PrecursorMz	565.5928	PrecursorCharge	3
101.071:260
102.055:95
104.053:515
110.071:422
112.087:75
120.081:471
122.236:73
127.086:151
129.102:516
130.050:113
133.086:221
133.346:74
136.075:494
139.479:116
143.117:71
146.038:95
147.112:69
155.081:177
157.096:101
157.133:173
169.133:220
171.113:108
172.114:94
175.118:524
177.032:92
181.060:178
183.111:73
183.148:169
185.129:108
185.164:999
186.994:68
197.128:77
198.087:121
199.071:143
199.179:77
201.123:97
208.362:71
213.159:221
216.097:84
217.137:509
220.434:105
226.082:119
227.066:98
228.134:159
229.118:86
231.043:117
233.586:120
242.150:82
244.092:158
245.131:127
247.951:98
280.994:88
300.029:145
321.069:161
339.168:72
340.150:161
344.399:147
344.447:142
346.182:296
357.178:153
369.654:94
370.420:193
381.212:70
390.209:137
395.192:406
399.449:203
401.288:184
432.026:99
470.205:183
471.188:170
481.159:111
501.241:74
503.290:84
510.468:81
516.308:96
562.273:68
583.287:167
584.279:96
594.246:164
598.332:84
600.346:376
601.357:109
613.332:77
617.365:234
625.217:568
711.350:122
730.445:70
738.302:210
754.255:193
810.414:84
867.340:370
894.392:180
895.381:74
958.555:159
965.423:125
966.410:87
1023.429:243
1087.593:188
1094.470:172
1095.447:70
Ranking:
1. QDLMLAGVIC(gsh)GNR | fairly confident, 90%
Modifications: glutathionylation on C10 | Elemental formula: C67H115N21O24S3 | Theoretical neutral mass: 1693.7586 Da | Mass error: -1.2 ppm | Bond coverage: 9 of 12 | Neutral mass: 1693.757 Da
Interpreted peaks: y1 = 175.118 | y3 = 346.182 | y4 = 754.255 | y5 = 867.340 | y6 = 966.410 | y7 = 1023.429 | y8 = 1094.470 | b2 = 244.092 | b3 = 357.178 | b2-H2O = 226.082 | b2-NH3 = 227.066 | b3-H2O = 339.168 | b3-NH3 = 340.150 | b4-H2O = 470.205 | b4-NH3 = 471.188 | b5-H2O = 583.287 | b5-NH3 = 584.279 | b7-H2O = 711.350 | b8-H2O = 810.414 | a1 = 101.071 | a2 = 216.097 | AGV internal = 228.134 | LAG internal = 242.150 | immonium M = 104.053 | immonium R-NH3 = 112.087

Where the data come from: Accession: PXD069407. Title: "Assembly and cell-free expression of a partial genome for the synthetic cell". The sample: material: cell-free expression reaction (PURE system); time: 16 h at 37 °C; extract: tryptic digest. Digested with trypsin. Tandem mass spectra were obtained on Q Exactive.